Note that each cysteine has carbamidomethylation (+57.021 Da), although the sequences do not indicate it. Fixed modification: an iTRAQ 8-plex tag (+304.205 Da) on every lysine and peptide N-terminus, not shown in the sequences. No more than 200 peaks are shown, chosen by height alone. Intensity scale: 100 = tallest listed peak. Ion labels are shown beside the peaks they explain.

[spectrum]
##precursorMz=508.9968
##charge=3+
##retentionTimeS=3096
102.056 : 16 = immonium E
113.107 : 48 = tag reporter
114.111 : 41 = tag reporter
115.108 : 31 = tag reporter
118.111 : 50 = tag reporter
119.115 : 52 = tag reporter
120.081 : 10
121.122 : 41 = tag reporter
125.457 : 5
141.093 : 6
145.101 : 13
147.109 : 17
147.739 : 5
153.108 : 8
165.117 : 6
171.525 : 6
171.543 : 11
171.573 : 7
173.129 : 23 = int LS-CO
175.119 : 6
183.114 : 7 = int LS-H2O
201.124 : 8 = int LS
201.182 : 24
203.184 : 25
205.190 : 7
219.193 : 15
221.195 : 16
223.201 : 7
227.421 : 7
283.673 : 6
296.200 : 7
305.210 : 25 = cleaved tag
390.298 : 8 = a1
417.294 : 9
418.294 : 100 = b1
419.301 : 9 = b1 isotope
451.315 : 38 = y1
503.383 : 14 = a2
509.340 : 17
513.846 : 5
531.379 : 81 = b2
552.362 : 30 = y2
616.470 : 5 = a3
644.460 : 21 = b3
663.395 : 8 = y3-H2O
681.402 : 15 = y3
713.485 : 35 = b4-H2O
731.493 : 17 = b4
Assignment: LLLSLETK [near certain, 99%]
Chemical formula: C56[13C]14H125N15[15N]2O19
Calculated monoisotopic mass: 1523.9748 Da
Matched intensity: 75%
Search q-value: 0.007
Measured neutral mass: 1523.969 Da
Order not shown by the fragments: none

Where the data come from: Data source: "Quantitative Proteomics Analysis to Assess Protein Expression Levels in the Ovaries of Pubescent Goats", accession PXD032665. The sample was prepared from Capra hircus. Cleavage enzyme: trypsin. MS/MS acquired on Q Exactive HF.